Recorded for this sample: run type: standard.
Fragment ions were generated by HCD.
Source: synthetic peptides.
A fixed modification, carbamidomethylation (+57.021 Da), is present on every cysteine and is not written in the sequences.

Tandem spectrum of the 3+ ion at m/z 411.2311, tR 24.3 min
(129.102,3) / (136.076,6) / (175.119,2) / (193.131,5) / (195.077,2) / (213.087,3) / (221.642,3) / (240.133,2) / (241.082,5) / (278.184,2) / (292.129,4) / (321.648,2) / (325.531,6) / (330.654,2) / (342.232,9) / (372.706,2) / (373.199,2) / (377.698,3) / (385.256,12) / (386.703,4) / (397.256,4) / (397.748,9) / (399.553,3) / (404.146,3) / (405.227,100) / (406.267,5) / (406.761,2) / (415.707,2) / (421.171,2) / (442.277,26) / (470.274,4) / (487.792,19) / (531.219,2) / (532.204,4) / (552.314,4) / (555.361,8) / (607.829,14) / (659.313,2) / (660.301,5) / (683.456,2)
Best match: QEYQKLGPIR
Assignment confidence: confident, 99%
Elemental formula: C55H90N16O16 | Calculated monoisotopic mass: 1230.6721 Da | Explained intensity: 83% | Bonds covered: 8 of 9 | Order not fixed by the main ion series: P8-I9
Assigned peaks: 405.227: parent-H2O 3+ | 442.277: y4 | 487.792: y8 2+ | 385.256: y3 | 342.232: y6 2+ | 397.748: y7-NH3 2+ | 555.361: y5 | 325.531: y8 3+ | 136.076: Imm-Y | 660.301: b5-NH3 | 193.131: y3 2+ | 241.082: b2-NH3 | 532.204: b4-NH3 | 552.314: y9 2+ | 386.703: b6-H2O 2+ | 292.129: internal YQ | 221.642: y4 2+ | 404.146: b3-NH3 | 659.313: b5-H2O | 278.184: y5 2+ | 531.219: b4-H2O | 683.456: y6 | 175.119: y1 | 415.707: b7-NH3 2+ | 421.171: b3 | 330.654: b5-NH3 2+